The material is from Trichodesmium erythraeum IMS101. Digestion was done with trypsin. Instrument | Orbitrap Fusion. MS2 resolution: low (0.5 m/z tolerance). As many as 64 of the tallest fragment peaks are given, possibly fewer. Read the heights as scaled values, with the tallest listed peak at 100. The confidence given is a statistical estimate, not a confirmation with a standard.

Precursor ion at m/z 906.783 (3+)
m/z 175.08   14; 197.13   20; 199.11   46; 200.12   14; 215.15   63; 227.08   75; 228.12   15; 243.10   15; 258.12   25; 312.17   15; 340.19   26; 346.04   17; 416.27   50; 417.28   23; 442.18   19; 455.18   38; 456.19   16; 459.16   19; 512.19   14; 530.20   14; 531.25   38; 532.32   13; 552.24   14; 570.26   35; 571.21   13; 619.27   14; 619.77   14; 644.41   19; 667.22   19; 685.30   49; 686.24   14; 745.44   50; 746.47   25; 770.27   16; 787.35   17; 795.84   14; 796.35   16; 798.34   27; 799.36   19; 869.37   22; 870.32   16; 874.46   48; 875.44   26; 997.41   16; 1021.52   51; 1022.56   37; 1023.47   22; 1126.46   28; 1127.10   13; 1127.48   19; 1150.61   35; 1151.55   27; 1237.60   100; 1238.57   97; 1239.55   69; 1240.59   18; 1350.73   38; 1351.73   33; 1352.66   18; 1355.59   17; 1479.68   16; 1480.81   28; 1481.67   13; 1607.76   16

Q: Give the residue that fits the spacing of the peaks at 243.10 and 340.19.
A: The difference is 97.09, which corresponds to proline (P), residue mass 97.05.

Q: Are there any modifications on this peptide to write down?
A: Negative.

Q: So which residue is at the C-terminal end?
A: Residue: arginine (R).

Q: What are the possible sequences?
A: ELPELDDDLAQEISEFETIDKLR 99%

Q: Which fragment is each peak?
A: y1 (175.08), a2 (215.15), b2 (243.10), a3 (312.17), b3 (340.19), y3 (416.27), y4 (531.25), y4 isotope (532.32), y10++ (619.27), y5 (644.41), b12++ (685.30), y6 (745.44), y6 isotope (746.47), y13-NH3++ or y13-H2O++ (795.84), y7 (874.46), y7 isotope (875.44), y8 (1021.52), y8 isotope (1022.56), y9 (1150.61), y9 isotope (1151.55), y10 (1237.60), y11 (1350.73), y11 isotope (1351.73), y12 (1479.68), y13 (1607.76)

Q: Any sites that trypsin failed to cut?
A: Yes, 1: after K21.